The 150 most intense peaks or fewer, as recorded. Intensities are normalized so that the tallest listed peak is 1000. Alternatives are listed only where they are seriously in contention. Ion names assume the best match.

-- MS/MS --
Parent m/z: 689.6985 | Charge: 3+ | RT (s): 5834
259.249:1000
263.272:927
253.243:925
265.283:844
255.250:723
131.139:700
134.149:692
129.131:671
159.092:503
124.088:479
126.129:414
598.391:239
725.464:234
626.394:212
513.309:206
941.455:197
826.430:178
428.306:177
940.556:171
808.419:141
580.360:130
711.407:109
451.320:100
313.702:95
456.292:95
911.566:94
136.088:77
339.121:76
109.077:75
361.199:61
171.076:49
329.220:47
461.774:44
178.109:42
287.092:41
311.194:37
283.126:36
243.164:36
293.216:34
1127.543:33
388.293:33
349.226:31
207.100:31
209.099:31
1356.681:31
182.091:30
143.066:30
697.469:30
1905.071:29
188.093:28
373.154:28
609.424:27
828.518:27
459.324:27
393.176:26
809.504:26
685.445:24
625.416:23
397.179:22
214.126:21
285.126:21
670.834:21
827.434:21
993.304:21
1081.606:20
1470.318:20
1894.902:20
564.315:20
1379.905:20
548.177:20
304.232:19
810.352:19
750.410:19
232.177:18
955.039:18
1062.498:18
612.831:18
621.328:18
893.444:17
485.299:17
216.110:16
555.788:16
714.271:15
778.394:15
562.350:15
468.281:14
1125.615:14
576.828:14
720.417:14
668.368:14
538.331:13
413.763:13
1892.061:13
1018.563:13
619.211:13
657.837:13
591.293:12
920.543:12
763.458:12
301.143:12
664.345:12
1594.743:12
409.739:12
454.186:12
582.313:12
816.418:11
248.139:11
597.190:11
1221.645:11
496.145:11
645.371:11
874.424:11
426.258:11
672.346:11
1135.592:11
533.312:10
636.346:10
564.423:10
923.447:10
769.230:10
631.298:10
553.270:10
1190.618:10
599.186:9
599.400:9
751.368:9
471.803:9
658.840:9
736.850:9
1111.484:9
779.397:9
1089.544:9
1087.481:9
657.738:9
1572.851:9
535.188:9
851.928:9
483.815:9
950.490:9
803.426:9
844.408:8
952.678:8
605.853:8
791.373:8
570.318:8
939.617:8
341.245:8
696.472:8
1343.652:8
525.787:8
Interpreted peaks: tag reporter = 131.14; tag reporter = 134.15; tag reporter = 129.13; imm. W = 159.09; tag reporter = 126.13; b4 = 725.46; y5 = 941.46; y4 = 826.43; b6 = 940.56; y4-H2O = 808.42; y2 = 580.36; y3 = 711.41; y1 = 451.32; b6-H2O 2+ = 461.77; y6 = 1127.54; b9 = 1356.68; a4 = 697.47; y4 isotope = 827.43; b8-NH3 2+ = 612.83; b8 2+ = 621.33; y2-H2O = 562.35; b5 2+ = 413.76; y5-H2O = 923.45
Possible identities: {"[+304.2071]-HGIITNWDDMEK[+304.2071]": "99%"}
PTMs: a TMTpro tag on the N-terminus and a TMTpro tag on K12 | Theoretical neutral mass: 2066.0752 Da | Explained intensity: 35% | Bonds covered: 8 of 11 | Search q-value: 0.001 | Precursor neutral mass: 2066.074 Da | Specificity: one end was not made by the enzyme | Order not shown by the fragments: H1-I4

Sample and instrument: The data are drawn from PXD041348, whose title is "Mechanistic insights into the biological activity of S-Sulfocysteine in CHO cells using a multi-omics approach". Species sampled: Cricetulus griseus. Sample conditions: run type: fraction series; strain: CHO-K1 GS; material: cells; extract: tryptic peptides, high pH reversed-phase fraction; fraction: fraction 3. The enzyme used for digestion was trypsin. The mass spectrometer was timsTOF Pro.